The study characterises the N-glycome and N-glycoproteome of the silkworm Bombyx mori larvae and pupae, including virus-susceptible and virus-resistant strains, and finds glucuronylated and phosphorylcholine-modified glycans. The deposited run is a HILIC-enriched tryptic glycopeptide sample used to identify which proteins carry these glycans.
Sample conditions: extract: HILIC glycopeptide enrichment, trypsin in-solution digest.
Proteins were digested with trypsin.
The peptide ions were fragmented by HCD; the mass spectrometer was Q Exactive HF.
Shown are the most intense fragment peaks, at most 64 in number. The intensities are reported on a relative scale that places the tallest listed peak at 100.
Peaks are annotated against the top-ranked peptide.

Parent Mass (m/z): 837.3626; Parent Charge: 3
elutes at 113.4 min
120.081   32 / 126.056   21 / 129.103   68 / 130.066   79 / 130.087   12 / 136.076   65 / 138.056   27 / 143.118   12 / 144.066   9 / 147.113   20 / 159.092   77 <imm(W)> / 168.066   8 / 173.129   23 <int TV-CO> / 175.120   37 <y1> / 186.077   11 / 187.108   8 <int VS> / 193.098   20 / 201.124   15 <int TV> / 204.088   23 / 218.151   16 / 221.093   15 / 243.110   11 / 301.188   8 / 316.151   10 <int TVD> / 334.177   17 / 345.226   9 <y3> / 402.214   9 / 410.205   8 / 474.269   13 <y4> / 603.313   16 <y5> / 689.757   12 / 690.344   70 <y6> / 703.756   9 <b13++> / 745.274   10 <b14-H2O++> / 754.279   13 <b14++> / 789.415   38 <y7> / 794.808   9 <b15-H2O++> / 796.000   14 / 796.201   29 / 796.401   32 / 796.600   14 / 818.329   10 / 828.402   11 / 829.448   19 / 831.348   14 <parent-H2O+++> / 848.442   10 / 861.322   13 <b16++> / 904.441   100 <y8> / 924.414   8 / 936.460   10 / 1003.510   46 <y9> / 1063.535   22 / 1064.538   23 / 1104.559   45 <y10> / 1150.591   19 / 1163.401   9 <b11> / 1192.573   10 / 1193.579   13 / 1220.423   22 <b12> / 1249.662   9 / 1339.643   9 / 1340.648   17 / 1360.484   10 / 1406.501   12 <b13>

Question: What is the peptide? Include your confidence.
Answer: KTGDDGDEDDDGWTVDVSEEAVR [0.99]
Probable second peptide in the scan: GYIFESQTDTEAIAK, 2+, precursor 836.92. Ions: y1 147.113, y2 218.151, b2 221.093, b3 334.177, y8 848.442, y10 1063.535, y11 1192.573, y12 1339.643